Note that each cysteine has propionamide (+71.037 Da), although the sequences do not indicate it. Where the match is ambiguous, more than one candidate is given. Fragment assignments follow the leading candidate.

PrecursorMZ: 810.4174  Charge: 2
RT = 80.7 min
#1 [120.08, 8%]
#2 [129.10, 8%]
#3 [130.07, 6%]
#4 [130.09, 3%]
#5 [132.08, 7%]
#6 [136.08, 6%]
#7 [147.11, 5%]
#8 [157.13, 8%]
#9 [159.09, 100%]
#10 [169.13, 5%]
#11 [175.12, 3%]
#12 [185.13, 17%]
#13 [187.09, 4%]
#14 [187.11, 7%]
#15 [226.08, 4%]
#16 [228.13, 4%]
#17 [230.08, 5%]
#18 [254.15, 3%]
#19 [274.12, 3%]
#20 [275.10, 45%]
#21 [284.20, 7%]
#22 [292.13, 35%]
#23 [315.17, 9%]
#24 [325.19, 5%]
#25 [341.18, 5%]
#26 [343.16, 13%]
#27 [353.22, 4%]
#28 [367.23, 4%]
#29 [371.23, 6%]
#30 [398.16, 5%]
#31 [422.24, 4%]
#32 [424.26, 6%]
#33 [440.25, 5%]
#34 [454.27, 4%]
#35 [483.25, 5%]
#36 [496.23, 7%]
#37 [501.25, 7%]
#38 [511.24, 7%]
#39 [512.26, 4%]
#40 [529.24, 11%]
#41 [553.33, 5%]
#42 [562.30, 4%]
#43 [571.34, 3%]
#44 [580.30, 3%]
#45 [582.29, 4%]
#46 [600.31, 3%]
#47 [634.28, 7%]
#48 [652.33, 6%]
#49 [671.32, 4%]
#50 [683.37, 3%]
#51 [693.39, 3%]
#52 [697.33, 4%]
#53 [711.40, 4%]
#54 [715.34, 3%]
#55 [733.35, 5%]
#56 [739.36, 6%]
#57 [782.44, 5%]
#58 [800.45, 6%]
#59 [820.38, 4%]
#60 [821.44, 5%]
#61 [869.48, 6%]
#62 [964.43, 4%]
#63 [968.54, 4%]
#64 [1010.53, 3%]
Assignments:
  292.13 y2
  634.28 y6
  733.35 y7
  820.38 y8
  185.13 b2
  284.20 b3
  371.23 b4
  571.34 b6
  800.45 b9
  274.12 y2-18
  715.34 y7-18
  353.22 b4-18
  440.25 b5-18
  553.33 b6-18
  711.40 b8-18
  782.44 b9-18
  869.48 b10-18
  968.54 b11-18
  157.13 a2
  187.11 internal-VS
  228.13 internal-GGL
  230.08 internal-N(+0.98)GG
  343.16 internal-N(+0.98)GGL
  159.09 immonium W
Top hit: ALVSSLSAASVN(+0.98)GGLWS
Confidence in the match: high, 95%
Monoisotopic mass: 1618.8203 Da; Error: -0.0 ppm; Explained intensity: 53%; Cleavages seen: 8 of 16; Order not shown by the fragments: A1-L2, S5-L6, S7-A9, N12-L15, W16-S17

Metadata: Material from Bos taurus was analysed. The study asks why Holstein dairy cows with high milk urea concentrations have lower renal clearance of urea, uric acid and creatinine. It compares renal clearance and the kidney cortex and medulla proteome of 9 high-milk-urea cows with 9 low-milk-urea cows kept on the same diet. Experimental condition: strain: German Holstein; material: kidney cortex and medulla; medium: total mixed ration, 15% crude protein. Proteolysis was carried out with trypsin. Data acquired on Q Exactive HF.